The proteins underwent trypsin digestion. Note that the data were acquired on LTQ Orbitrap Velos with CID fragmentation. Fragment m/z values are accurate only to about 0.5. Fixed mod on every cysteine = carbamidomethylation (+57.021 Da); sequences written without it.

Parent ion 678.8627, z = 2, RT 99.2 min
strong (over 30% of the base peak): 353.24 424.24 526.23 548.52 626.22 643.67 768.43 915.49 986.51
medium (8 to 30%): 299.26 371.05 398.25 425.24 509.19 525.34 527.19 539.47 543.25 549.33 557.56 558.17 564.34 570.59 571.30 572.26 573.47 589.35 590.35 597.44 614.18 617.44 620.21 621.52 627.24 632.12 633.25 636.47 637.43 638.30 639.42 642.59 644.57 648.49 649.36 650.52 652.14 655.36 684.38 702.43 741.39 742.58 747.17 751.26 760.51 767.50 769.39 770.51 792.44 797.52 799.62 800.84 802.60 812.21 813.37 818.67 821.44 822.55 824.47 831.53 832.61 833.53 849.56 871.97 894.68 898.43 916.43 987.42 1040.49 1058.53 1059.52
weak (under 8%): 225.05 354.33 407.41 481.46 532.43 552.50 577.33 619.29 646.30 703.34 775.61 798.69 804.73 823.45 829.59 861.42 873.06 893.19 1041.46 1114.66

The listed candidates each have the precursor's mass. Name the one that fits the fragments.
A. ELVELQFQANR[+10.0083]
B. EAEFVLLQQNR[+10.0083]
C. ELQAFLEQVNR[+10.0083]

Option C: ELQAFLEQVNR[+10.0083].

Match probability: 99%
Peak assignments:
225.05: b2-H2O
299.26: y2
353.24: b3-H2O
354.33: b3-H2O isotope
371.05: b3
398.25: y3
424.24: b4-H2O
526.23: y4
527.19: y4 isotope
571.30: b5-H2O
589.35: b5
655.36: y5
684.38: b6-H2O
702.43: b6
703.34: b6 isotope
768.43: y6
769.39: y6 isotope
831.53: b7
898.43: y7-NH3
915.49: y7
916.43: y7 isotope
986.51: y8
987.42: y8 isotope
1058.53: b9
1114.66: y9